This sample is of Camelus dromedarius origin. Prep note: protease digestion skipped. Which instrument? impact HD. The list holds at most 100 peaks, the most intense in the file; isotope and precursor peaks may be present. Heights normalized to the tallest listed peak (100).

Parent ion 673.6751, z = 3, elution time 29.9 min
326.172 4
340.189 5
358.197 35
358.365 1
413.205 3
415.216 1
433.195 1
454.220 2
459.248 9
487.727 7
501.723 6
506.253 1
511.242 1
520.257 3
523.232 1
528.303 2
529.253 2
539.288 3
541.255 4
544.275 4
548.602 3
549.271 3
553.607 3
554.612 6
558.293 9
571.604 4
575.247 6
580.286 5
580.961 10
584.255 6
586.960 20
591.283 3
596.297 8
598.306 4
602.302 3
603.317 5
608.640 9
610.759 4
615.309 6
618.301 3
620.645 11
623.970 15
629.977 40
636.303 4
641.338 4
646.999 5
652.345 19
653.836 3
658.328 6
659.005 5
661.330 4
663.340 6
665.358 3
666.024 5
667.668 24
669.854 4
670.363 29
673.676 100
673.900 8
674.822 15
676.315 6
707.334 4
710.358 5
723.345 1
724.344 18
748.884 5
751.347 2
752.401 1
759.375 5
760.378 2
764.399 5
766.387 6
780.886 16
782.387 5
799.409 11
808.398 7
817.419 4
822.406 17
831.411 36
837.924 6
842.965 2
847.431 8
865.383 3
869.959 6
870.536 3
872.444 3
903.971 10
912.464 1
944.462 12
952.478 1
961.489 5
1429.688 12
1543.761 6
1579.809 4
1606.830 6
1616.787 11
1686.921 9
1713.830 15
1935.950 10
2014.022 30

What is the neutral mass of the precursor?
Neutral mass: 2018.003 Da; formula: (m/z − 1.00728) × 3.

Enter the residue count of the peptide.
It has 18 residues.

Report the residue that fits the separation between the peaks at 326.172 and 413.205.
Spacing 87.033 -> serine (S), residue mass 87.032.

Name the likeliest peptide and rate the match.
PDLSSHNNHM[+15.9949]AKVLTPEL (confident, 99%)

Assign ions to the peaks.
326.172 b(3), 340.189 y(3)-18, 358.197 y(3), 413.205 b(4), 433.195 b(8)^2+, 459.248 y(4), 501.723 b(9)^2+, 575.247 b(10)^2+, 610.759 b(11)^2+, 652.345 precursor-64^3+, 667.668 precursor-18^3+, 673.676 precursor^3+, 723.345 a(7), 724.344 b(13)^2+, 751.347 b(7), 780.886 b(14)^2+, 822.406 b(15)-18^2+, 831.411 b(15)^2+, 847.431 y(15)^2+, 865.383 b(8), 870.536 y(8), 903.971 y(16)^2+, 944.462 b(17)^2+, 952.478 y(17)-18^2+, 961.489 y(17)^2+, 1429.688 b(13)-18, 1543.761 b(14)-17, 1606.830 y(14)

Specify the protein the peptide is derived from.
Creatine kinase B-type (Cadr_000006514, A0A5N4E2R9), residues 110 to 127; number of other genes with the same peptide: 1.

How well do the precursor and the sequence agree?
We calculate m/z 673.6703, so the error is +7.1 ppm.

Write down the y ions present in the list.
y3, y4, y8, y14, y15, y16 and y17.